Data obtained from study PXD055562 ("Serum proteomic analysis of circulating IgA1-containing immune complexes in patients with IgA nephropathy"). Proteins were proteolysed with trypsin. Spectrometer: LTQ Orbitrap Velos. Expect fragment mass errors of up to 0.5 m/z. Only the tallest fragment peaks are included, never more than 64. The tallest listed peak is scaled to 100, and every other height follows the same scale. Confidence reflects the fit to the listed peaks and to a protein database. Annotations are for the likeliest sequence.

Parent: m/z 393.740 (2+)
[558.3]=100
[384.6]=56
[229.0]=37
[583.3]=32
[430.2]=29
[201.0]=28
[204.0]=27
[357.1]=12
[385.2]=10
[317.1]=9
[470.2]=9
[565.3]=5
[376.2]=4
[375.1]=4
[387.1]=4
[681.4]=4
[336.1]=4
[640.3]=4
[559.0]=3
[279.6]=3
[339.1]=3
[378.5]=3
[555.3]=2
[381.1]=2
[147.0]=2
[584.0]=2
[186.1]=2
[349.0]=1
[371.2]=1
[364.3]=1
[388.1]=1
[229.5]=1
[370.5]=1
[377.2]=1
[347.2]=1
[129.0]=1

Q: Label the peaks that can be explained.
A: y5 (558.3), parent-18^2+ (384.6), b2 (229.0), b5 (583.3), y4 (430.2), a2 (201.0), y2 (204.0), b3 (357.1), y3 (317.1), b4 (470.2), b5-18 (565.3), y6^2+ (336.1), b6 (640.3), y5^2+ (279.6), b3-18 (339.1)

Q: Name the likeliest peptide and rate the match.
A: DLQLLGK
How sure: 0.99

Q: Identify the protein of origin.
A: Apolipoprotein B-100 (APOB, P04114), residues 791 to 797.

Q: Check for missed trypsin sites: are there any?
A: No missed cleavages.

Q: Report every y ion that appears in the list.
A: y2, y3, y4, y5 and y6.